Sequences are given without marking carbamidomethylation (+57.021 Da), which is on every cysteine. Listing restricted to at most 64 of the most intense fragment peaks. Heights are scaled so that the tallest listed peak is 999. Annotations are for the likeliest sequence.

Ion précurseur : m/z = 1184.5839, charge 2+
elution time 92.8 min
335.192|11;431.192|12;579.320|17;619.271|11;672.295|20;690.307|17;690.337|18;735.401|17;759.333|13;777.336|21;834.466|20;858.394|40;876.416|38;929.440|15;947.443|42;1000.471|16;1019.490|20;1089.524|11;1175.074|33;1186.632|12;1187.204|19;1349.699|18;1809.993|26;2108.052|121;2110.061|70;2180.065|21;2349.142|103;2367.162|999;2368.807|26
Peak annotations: 2180.07 (y(21)) | 619.27 (b(6)) | 690.31 (b(7)) | 777.34 (b(8)) | 876.42 (b(9)) | 947.44 (b(10)) | 1089.52 (b(12)) | 2108.05 (b(21)) | 672.30 (b(7)-H2O) | 759.33 (b(8)-H2O) | 858.39 (b(9)-H2O) | 929.44 (b(10)-H2O) | 1000.47 (b(11)-H2O) | 431.19 (int. APDF)
Candidate: STAPDFASVAAACNVAVKM(ox)LSNK
Conf.: 0.90
Elemental formula: C100H166N28O34S2 | Error: -1.3 ppm | Share of listed intensity explained: 22% | Stretches of unproven order: S1-T2, A3-F6, C13-S21, N22-K23

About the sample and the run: Proteins were digested with trypsin. Tandem mass spectra were obtained on timsTOF Pro.